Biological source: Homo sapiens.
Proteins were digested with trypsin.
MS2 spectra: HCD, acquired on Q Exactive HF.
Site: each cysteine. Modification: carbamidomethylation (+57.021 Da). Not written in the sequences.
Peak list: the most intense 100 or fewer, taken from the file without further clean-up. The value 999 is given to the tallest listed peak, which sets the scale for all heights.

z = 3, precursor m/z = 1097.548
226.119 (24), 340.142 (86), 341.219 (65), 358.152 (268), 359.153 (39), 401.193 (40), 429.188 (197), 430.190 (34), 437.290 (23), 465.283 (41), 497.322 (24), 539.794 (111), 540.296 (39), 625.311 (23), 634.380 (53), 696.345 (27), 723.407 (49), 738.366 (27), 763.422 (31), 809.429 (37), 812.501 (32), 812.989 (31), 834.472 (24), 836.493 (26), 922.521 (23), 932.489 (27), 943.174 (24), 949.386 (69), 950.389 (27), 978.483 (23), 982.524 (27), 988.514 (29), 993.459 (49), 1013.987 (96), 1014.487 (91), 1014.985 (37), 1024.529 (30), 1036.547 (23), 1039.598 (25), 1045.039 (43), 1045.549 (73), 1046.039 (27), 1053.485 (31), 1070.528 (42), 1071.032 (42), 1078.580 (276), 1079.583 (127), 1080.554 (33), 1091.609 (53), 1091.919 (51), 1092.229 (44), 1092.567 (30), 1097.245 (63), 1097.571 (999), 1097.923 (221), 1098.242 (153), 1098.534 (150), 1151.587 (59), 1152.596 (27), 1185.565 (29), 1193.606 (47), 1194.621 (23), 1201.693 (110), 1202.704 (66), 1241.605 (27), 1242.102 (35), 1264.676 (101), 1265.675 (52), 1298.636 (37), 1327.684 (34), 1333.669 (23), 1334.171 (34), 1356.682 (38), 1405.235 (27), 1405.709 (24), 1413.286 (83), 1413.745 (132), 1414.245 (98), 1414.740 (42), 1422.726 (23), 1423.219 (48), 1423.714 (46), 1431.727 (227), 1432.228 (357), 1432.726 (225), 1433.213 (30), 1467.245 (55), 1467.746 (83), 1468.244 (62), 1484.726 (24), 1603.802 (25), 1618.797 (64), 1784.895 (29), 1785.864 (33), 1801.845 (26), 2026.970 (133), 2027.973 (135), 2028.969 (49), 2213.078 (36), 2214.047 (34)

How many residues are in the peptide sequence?
Residue count: 29.

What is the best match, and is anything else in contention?
GYHAPVALLNDIPQSTEQYDPFAEHRPPK (prob. 99%)

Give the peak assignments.
341.219,y3+
497.322,y4+
634.380,y5+
763.422,y6+
1078.580,y9+
539.794,y9++
1193.606,y10+
1356.682,y11+
1484.726,y12+
1801.845,y15+
2026.970,y17+
1013.987,y17++
1070.528,y18++
1241.605,y21++
1333.669,y23++
1431.727,y25++
1467.245,y26++
358.152,b3+
429.188,b4+
625.311,b6+
696.345,b7+
809.429,b8+
922.521,b9+
1036.547,b10+
1151.587,b11+
1264.676,b12+
2213.078,b20+
1422.726,y25-H2O++
1423.219,y25-NH3++
340.142,b3-H2O+
401.193,a4+
226.119,int(PQ)
738.366,int(PFAEHR)
359.153,b3+ M+1
430.190,b4+ M+1
540.296,y9++ M+1
1014.487,y17++ M+1
1014.985,y17++ M+2
1071.032,y18++ M+1
1079.583,y9+ M+1
1152.596,b11+ M+1
1242.102,y21++ M+1
1265.675,b12+ M+1
1334.171,y23++ M+1
1423.714,y25-NH3++ M+1
1432.228,y25++ M+1
1432.726,y25++ M+2
1467.746,y26++ M+1
1468.244,y26++ M+2
2027.973,y17+ M+1
2028.969,y17+ M+2

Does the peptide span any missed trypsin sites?
No site was missed.

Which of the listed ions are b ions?
b3, b4, b6, b7, b8, b9, b10, b11, b12 and b20.